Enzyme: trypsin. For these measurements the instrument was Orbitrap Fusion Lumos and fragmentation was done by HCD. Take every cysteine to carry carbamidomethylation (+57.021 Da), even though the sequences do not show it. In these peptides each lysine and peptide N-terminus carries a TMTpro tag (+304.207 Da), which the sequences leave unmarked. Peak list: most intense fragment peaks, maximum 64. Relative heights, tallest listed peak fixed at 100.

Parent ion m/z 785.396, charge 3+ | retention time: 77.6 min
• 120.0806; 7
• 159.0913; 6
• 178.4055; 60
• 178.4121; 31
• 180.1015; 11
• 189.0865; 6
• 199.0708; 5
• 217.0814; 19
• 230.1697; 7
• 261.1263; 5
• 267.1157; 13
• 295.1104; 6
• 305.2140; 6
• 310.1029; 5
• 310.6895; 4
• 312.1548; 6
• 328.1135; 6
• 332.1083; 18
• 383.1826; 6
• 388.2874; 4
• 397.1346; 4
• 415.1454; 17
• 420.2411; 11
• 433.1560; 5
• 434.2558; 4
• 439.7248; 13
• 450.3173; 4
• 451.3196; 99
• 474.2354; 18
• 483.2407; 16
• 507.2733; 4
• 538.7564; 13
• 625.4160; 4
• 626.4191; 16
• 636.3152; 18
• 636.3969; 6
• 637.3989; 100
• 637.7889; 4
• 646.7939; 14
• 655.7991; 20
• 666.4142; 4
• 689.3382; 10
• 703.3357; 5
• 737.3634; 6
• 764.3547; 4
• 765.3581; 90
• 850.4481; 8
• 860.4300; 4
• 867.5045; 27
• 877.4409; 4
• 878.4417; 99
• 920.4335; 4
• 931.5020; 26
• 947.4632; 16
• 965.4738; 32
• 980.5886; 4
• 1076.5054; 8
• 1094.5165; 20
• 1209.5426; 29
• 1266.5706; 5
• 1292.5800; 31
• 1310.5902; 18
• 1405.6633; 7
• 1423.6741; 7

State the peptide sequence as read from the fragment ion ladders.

At charge 3+, a precursor m/z of 785.396 gives a neutral mass of 2353.166 Da.

Start at 19.018 (water plus a proton) and follow the y series from the C-terminus:
y1 451.3196: +432.3018 = K(+304.21)
y2 637.3989: +186.0793 = W
y4 931.5020: +294.1031 = a gap (could be F + M(+15.99), or M + Y, in either order)
Last y -> MH+ (whole peptide): 1422.67 = a gap of unknown composition

Take a proton (1.007) as the start and read the b series from the N-terminus:
b1 420.2411: +419.2338 = D with the terminal +304.21
b2 507.2733: +87.0322 = S
b3 636.3152: +129.0419 = E
b4 765.3581: +129.0429 = E
b5 878.4417: +113.0836 = L/I
b6 965.4738: +87.0321 = S
b7 1094.5165: +129.0427 = E
b8 1209.5426: +115.0261 = D
b9 1310.5902: +101.0476 = T
b10 1423.6741: +113.0839 = L/I

That gives DSEELSEDTL[gap 294.1031]WK; these steps do not settle the rest. Each L may be isoleucine.

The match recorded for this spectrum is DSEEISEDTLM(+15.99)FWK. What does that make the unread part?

M(+15.99)F accounts for the 294.1031 gap (calc. 294.104).
The peptide's calculated mass is 2353.164 Da.

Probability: 99%
Annotated peaks:
m/z 637.40: y2
m/z 878.44: b5
m/z 451.32: y1
m/z 765.36: b4
m/z 965.47: b6
m/z 1292.58: b9-H2O
m/z 1209.54: b8
m/z 867.50: y4-CH4SO
m/z 931.50: y4
m/z 1094.52: b7
m/z 217.08: int SE
m/z 1310.59: b9
m/z 636.32: b3
m/z 332.11: int SED
m/z 947.46: b6-H2O
m/z 267.12: int M(+15.99)F-CO
m/z 420.24: b1
m/z 1076.51: b7-H2O
m/z 850.45: a5
m/z 120.08: F immonium
m/z 1423.67: b10
m/z 1405.66: b10-H2O
m/z 189.09: int SE-CO
m/z 295.11: int M(+15.99)F
m/z 305.21: cleaved tag
m/z 159.09: W immonium
m/z 737.36: a4
m/z 199.07: int SE-H2O
m/z 433.16: int SEDT
m/z 261.13: int LM(+15.99)
m/z 860.43: b5-H2O
m/z 507.27: b2
m/z 310.69: y2-NH3^2
m/z 980.59: y5-CH4SO